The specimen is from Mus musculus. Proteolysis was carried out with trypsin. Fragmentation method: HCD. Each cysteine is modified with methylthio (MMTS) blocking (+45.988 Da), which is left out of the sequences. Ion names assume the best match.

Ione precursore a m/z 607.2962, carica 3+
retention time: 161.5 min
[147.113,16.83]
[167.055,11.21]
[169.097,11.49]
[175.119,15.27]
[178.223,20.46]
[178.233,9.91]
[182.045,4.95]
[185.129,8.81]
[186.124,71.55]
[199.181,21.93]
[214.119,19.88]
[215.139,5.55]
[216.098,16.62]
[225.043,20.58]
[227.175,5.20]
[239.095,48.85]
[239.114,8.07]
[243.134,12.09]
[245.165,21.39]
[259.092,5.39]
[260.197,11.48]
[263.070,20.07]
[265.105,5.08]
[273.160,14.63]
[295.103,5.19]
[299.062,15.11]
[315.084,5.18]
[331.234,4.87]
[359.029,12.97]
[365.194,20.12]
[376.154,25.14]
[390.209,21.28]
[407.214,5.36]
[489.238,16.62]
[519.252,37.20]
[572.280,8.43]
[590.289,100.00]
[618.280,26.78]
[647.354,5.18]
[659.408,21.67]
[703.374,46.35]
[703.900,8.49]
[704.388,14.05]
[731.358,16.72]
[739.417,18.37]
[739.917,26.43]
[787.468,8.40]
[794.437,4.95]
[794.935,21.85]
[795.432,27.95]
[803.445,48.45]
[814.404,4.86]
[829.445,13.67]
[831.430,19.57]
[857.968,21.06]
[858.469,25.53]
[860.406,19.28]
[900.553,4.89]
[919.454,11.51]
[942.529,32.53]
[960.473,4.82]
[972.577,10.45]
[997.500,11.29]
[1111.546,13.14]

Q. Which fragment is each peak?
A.
175.119,y1
390.209,y3
519.252,y4
590.289,y5
703.374,y6
831.430,y7
960.473,y8
263.070,b2
376.154,b3
489.238,b4
618.280,b5
731.358,b6
860.406,b7
572.280,y5-H2O
814.404,y7-NH3
407.214,y7-H2O²⁺

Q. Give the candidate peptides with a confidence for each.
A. DM[Oxidation]LLELEEQLAESQR
Confidence: 99%

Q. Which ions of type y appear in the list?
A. y1, y3, y4, y5, y6, y7 and y8.

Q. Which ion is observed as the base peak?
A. Ion y5 is the peak at m/z 590.289: the last 5 residues (AESQR), charge 1+.

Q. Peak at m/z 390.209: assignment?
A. Ion y3 is the peak at m/z 390.209: the last 3 residues (SQR), charge 1+.